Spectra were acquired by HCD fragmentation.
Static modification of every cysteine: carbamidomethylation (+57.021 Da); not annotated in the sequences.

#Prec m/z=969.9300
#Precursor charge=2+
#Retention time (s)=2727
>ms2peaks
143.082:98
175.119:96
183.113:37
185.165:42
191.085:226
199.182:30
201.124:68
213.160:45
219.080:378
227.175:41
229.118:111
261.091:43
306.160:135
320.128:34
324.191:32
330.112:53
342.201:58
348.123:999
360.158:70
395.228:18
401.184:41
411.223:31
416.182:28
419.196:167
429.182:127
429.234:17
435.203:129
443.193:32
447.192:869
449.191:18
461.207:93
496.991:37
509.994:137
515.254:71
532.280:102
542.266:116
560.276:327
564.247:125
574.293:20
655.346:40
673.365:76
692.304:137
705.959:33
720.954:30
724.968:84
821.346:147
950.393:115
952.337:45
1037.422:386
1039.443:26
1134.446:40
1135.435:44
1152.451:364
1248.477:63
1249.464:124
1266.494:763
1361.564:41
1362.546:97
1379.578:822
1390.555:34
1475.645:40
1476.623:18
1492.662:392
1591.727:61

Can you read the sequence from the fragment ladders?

The precursor ion (m/z 969.9300, charge 2+) has a neutral mass of 1937.845 Da.

Reading from the C-terminal end, the y series starts at water plus a proton (19.018):
y1 175.119: +156.101 = R
y2 306.160: +131.041 = M
y3 435.203: +129.043 = E
y4 564.247: +129.044 = E
y5 692.304: +128.057 = Q
y6 821.346: +129.042 = E
y7 950.393: +129.047 = E
y8 1037.422: +87.029 = S
y9 1152.451: +115.029 = D
y10 1266.494: +114.043 = N
y11 1379.578: +113.084 = L/I
y12 1492.662: +113.084 = L/I
y13 1591.727: +99.065 = V
Final y -> MH+: 347.13 = a gap of unknown composition

b series | from N-terminus | start H+ (1.007):
b2 219.080: +218.073 = a gap that could be A + M(+15.99), or M + S
b3 348.123: +129.043 = E
b4 447.192: +99.069 = V
b5 560.276: +113.084 = L/I
b6 673.365: +113.089 = L/I

That gives <218.073>EVLLNDSEEQEEMR; these steps do not settle the rest. L = Leu or Ile.

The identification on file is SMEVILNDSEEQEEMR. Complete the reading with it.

SM weighs 218.073, for the gap of 218.073.
Whole peptide: calculated 1937.835 Da, measured 1937.845.

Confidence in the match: 99%
Fragment assignments:
| m/z | ion |
|---|---|
| 175.119 | y1 |
| 306.160 | y2 |
| 435.203 | y3 |
| 564.247 | y4 |
| 692.304 | y5 |
| 821.346 | y6 |
| 950.393 | y7 |
| 1037.422 | y8 |
| 1152.451 | y9 |
| 1266.494 | y10 |
| 1379.578 | y11 |
| 1492.662 | y12 |
| 1591.727 | y13 |
| 219.080 | b2 |
| 348.123 | b3 |
| 447.192 | b4 |
| 560.276 | b5 |
| 673.365 | b6 |
| 1134.446 | y9-H2O |
| 1248.477 | y10-H2O |
| 1249.464 | y10-NH3 |
| 1361.564 | y11-H2O |
| 1362.546 | y11-NH3 |
| 1475.645 | y12-NH3 |
| 330.112 | b3-H2O |
| 429.182 | b4-H2O |
| 542.266 | b5-H2O |
| 655.346 | b6-H2O |
| 191.085 | a2 |
| 320.128 | a3 |
| 419.196 | a4 |
| 532.280 | a5 |
| 185.165 | int VI-CO |
| 199.182 | int IL-CO |
| 201.124 | int EV-CO |
| 213.160 | int VI |
| 227.175 | int IL |
| 229.118 | int EV |
| 261.091 | int ME |
| 324.191 | int EVI-H2O |
| 342.201 | int EVI |
| 360.158 | int MEV |